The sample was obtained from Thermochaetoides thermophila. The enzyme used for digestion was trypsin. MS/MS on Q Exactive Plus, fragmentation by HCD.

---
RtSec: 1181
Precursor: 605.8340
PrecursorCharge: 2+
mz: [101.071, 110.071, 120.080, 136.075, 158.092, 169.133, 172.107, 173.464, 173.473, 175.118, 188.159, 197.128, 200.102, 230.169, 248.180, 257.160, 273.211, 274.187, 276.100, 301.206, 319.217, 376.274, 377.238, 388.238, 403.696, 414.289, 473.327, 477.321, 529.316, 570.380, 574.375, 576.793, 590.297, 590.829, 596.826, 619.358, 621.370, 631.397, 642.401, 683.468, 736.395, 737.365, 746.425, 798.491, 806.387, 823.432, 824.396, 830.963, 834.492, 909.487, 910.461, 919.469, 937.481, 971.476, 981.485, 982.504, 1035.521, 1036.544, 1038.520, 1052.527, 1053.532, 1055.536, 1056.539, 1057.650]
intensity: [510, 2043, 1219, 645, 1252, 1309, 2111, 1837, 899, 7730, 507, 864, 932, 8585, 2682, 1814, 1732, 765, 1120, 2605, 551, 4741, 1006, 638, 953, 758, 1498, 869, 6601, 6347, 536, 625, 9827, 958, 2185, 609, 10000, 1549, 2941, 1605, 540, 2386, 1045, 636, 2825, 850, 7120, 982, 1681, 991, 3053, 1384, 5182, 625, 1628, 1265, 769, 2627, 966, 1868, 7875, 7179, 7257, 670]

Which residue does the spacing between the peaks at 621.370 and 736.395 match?
Subtraction gives 115.025, which matches the residue mass of aspartate (D) (115.027).

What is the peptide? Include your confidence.
[+229.1629]-ASSDFSLVR
Confidence: near certain, 99%

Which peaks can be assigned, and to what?
immonium F = 120.08 | y1-17 = 158.09 | y1 = 175.12 | tag ion = 230.17 | y2-17 = 257.16 | a1 = 273.21 | y2 = 274.19 | b1 = 301.21 | b2 = 388.24 | b4 = 590.30 | prec-18^2 = 596.83 | y5 = 621.37 | y6 = 736.40 | b5 = 737.37 | b6-18 = 806.39 | y7 = 823.43 | b6 = 824.40 | a7 = 909.49 | y8 = 910.46 | b7-18 = 919.47 | b7 = 937.48 | b8 = 1036.54